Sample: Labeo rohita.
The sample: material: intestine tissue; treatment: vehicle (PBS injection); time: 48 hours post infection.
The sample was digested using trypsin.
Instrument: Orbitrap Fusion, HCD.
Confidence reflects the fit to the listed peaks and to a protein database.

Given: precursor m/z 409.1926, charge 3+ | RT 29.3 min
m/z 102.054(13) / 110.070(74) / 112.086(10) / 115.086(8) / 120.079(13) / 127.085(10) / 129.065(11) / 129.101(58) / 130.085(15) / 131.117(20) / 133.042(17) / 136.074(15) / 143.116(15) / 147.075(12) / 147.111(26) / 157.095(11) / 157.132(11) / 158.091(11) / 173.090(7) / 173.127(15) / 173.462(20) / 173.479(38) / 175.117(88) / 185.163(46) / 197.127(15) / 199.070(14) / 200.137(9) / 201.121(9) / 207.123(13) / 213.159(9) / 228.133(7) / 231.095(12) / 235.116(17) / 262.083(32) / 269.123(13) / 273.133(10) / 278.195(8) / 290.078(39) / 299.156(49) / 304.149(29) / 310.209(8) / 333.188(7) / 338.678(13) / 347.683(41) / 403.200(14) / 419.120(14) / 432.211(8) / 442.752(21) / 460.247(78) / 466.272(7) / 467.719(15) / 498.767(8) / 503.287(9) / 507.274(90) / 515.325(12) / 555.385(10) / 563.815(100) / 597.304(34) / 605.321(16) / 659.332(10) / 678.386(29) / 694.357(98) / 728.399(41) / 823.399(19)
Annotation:
- y1 +R, 175.117
- y4 +GID, 460.247
- y5 +H, 597.304
- y5(2+), 299.156
- y6 +P, 694.357
- y6(2+), 347.683
- y7 +E, 823.399
- y1-NH3, 158.091
- y6-H2O(2+), 338.678
- y7-H2O(2+), 403.200
- y8-H2O(2+), 467.719
- C(+57.02)EE internal, 419.120
- E immonium, 102.054
- H immonium, 110.070
- R-NH3 immonium, 112.086
- C(cam) immonium, 133.042
Plausible peptides:
1. LC(+57.02)EEPHGIDR: firm
Error: +0.2 ppm | Share of listed intensity explained: 38% | Bond coverage: 5 of 9 | Protein match: Vitamin D-binding protein (H4Q32_002668, A0ABQ8MNP1) | Residues: 329-338 | Order taken from the database: L1-E3, G7-D9